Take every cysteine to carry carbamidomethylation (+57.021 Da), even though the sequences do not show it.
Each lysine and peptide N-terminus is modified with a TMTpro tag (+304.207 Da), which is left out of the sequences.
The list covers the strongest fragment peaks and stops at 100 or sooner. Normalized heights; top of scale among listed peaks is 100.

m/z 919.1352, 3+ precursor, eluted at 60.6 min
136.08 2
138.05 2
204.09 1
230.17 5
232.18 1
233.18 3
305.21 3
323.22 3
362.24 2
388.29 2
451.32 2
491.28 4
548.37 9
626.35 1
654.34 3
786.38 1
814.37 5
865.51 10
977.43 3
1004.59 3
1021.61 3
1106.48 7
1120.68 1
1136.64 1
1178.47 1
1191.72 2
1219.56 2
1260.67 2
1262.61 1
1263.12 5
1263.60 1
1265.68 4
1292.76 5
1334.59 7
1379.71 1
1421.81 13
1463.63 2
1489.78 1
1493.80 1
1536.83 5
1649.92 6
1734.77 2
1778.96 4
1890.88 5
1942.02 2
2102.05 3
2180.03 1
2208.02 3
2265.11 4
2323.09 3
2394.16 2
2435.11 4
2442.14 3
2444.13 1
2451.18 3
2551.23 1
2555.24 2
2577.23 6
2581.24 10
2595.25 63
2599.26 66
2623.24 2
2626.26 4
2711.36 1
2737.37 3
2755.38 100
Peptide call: GEYCYELDETAVRPGYPK
Assignment confidence: confident, 99%
Calculated monoisotopic mass: 2754.3820 Da; Mass error: +0.6 ppm; Matched intensity: 52%; Cleavages seen: 15 of 17; Organism: Rattus norvegicus; Order not fixed by the main ion series: P14-Y16
Annotation: 451.32: y1, 548.37: y2, 865.51: y5, 1021.61: y6, 1120.68: y7, 1191.72: y8, 1292.76: y9, 1421.81: y10, 1536.83: y11, 1649.92: y12, 1778.96: y13, 1942.02: y14, 2102.05: y15, 2265.11: y16, 2394.16: y17, 362.24: b1, 491.28: b2, 654.34: b3, 814.37: b4, 977.43: b5, 1106.48: b6, 1219.56: b7, 1334.59: b8, 1463.63: b9, 1734.77: b12, 1890.88: b13, 2208.02: b16, 1004.59: y6-NH3, 626.35: a3, 786.38: a4, 2180.03: a16, 2755.38: parent, 136.08: Imm-Y, 305.21: whole tag

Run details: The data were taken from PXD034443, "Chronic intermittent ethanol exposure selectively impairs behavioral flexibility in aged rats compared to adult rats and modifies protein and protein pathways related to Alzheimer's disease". In terms of species, the sample is from Rattus norvegicus. Recorded for this sample: material: hippocampus; time: aged (70 weeks old at start); tmt mix: ethanol gavage and water gavage rats; fraction: 19. Peptides were generated by digestion with trypsin. Instrument used: Q Exactive HF.